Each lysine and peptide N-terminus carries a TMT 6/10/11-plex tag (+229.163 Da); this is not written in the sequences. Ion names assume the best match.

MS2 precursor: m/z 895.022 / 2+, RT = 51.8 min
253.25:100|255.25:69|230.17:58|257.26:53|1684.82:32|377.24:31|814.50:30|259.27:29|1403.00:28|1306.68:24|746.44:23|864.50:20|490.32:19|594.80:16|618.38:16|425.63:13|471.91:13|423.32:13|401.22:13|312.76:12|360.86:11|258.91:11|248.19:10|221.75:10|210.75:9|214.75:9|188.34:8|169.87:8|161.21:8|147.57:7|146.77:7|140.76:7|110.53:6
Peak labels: 814.50 (y6) | 377.24 (b1) | 490.32 (b2) | 618.38 (b3) | 746.44 (b4) | 230.17 (intact tag)
Proposed peptide: FLQQTQPLNGGK
Confidence in the match: 0.90
Molecular formula: C75[13C]8H135N19[15N]2O22 | Calculated monoisotopic mass: 1788.0300 Da | Bond coverage: 5 of 11 | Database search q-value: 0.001 | Order taken from the database: T5-Q6, P7-K12

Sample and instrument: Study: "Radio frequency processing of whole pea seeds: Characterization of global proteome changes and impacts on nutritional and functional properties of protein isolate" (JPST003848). Taxon: Lathyrus oleraceus subsp. oleraceus. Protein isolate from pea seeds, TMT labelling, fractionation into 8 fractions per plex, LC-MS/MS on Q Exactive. Conditions of this sample: material: seed protein isolate. The digesting enzyme was trypsin. Instrument | Q Exactive.